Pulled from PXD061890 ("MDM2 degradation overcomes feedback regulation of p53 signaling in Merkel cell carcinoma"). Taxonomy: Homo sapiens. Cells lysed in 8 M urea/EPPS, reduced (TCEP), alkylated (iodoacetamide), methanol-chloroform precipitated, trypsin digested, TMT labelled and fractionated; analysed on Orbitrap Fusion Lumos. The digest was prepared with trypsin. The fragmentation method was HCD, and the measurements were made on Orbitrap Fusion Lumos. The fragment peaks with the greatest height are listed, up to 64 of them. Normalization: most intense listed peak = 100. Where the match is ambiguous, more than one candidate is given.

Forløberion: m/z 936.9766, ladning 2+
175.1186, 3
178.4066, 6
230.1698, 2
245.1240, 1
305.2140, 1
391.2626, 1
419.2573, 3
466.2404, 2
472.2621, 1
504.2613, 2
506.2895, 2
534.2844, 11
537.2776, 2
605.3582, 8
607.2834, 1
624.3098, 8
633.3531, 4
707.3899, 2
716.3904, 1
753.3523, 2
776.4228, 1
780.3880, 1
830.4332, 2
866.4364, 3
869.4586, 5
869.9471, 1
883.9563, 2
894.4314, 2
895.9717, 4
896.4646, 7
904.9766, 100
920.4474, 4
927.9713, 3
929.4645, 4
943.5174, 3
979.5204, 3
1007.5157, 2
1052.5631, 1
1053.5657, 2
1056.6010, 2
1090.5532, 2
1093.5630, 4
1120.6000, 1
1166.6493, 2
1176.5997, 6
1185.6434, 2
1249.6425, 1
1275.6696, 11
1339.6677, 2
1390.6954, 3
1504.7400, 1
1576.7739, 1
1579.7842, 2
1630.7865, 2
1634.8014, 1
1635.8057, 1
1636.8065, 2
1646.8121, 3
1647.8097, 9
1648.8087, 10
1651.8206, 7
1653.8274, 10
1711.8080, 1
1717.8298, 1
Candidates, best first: {"[+304.2071]-NDVM[+15.9949]NLLESAGFSR": "near certain"}
Molecular formula: C73[13C]7H130N20[15N]2O27S; Bond coverage: 11 of 13; Source protein: Structural maintenance of chromosomes protein 3 (SMC3, Q9UQE7); Position in protein: 119-132; Organism: Homo sapiens; Residues the ladder does not order: G11-S13
Fragment annotation:
y1 175.1186
y4 466.2404
y5 537.2776
y6 624.3098
y7 753.3523
y8 866.4364
y9 979.5204
y10 1093.5630
y12 1339.6677
b1 419.2573
b2 534.2844
b3 633.3531
b4 780.3880
b5 894.4314
b6 1007.5157
b7 1120.6000
b8 1249.6425
y2-NH3 245.1240
y6-NH3 607.2834
y11-CH4SO 1176.5997
y12-CH4SO 1275.6696
b4-CH4SO 716.3904
b5-CH4SO 830.4332
b6-CH4SO 943.5174
b7-CH4SO 1056.6010
b8-CH4SO 1185.6434
b10-NH3 1390.6954
a1 391.2626
a2 506.2895
a3 605.3582
precursor-CH4SO 2+ 904.9766
precursor-H2O 2+ 927.9713
tag ion 305.2140